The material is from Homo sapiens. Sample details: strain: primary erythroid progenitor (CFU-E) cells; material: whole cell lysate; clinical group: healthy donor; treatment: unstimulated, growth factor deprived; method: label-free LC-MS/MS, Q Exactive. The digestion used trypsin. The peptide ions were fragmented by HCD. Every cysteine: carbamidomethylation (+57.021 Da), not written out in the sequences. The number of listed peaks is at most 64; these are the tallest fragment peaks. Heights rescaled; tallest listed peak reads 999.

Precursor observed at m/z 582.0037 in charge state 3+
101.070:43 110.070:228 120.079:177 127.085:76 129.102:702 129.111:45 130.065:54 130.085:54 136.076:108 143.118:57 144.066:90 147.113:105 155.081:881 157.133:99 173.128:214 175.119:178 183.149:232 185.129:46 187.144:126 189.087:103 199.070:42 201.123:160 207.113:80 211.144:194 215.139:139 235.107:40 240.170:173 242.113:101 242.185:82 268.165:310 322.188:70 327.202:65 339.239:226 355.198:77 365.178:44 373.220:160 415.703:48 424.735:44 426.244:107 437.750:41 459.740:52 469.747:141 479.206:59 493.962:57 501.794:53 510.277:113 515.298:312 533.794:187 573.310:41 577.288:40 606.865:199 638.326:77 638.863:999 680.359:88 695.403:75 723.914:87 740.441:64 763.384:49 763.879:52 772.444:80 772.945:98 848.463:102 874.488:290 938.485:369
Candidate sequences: {"LSPGIPLKPM[+15.9949]LAHPTR": "99%"}
Modifications: oxidation on M10
Chemical formula: C79H134N22O20S
Monoisotopic mass: 1742.9865 Da
Precursor mass error: +1.6 ppm
Intensity explained: 52%
Bond coverage: 9 of 15
Source protein: DNA ligase 1 (LIG1, P18858)
Residues: 534-549
Species: Homo sapiens
Observed mass: 1742.989 Da
Residues the ladder does not order: L1-S2, P6-L7, P9-A12, P14-T15
Matched peaks:
y(1): 175.119
y(3): 373.220
y(4): 510.277
y(8): 938.485
y(8)^2: 469.747
y(9)^2: 533.794
y(11)^2: 638.863
y(12)^2: 695.403
y(13)^2: 723.914
y(14)^2: 772.444
y(14)^3: 515.298
b(2): 201.123
b(4): 355.198
y(8)-CH4SO: 874.488
y(8)-CH4SO^2: 437.750
y(9)-CH4SO^2: 501.794
y(11)-CH4SO^2: 606.865
y(14)-CH4SO^2: 740.441
a(2): 173.128
a(4): 327.202
int. SPG: 242.113
int. PGI: 268.165
int. LAH: 322.188
int. PLK: 339.239
H immonium: 110.070
y(14)^2 M+1: 772.945